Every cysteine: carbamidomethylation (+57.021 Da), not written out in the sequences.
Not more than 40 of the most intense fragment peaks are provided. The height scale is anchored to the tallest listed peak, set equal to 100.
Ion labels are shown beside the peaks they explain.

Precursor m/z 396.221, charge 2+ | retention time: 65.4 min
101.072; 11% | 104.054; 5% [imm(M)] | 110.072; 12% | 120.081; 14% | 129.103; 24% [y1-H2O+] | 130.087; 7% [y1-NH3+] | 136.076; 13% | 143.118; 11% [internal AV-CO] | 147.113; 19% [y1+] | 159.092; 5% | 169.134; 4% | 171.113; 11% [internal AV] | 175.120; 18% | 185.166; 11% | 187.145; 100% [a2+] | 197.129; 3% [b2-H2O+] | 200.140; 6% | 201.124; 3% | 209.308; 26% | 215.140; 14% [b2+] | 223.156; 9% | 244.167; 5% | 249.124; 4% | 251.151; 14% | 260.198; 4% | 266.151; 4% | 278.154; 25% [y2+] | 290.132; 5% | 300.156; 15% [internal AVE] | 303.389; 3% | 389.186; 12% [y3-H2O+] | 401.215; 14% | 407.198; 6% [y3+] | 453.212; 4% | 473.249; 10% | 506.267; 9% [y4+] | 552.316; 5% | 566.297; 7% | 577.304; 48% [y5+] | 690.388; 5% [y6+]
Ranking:
  TLAVEMK, confident
Mods: none | Backbone bonds with an ion: 6 of 6 | Source protein: Prohibitin 1 (Phb1, P24156) | Observed mass: 790.427 Da | Termini: one end was not made by the enzyme | Order not fixed by the main ion series: none

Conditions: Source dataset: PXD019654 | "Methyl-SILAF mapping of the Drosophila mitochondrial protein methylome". Source species: Drosophila melanogaster. The peptides come from proteins digested with trypsin. Fragmented by HCD.